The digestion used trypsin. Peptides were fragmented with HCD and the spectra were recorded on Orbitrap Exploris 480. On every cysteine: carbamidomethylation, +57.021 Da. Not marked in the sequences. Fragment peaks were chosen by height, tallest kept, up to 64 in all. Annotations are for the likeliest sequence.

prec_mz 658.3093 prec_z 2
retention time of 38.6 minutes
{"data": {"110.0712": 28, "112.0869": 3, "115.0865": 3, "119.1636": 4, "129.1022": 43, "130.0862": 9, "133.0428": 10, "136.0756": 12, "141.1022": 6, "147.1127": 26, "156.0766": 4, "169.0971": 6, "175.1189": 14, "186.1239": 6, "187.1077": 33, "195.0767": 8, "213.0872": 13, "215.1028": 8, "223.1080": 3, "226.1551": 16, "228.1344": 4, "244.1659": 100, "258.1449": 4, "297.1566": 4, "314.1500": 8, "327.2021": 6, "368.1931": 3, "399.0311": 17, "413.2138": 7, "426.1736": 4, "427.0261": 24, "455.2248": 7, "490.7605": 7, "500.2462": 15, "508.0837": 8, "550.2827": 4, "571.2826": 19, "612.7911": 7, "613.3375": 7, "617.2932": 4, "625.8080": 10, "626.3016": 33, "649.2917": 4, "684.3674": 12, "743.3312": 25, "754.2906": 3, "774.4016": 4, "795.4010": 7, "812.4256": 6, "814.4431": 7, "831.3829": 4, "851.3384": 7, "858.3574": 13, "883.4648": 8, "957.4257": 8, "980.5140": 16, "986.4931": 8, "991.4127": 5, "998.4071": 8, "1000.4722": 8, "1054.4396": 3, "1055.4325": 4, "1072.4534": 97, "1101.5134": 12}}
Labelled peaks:
- 147.1127: y1
- 244.1659: y2
- 814.4431: y7
- 986.4931: y9
- 1101.5134: y10
- 215.1028: b2
- 957.4257: b9
- 1072.4534: b10
- 129.1022: y1-H2O
- 130.0862: y1-NH3
- 226.1551: y2-H2O
- 1054.4396: b10-H2O
- 1055.4325: b10-NH3
- 187.1077: a2
- 112.0869: imm R-NH3
Candidates:
- DVDGDGLREDPK (0.99)
Matched intensity: 46%
Bonds covered: 6 of 11
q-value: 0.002
Observed mass: 1314.604 Da
Residues the ladder does not order: D1-V2, G4-D5, G6-E9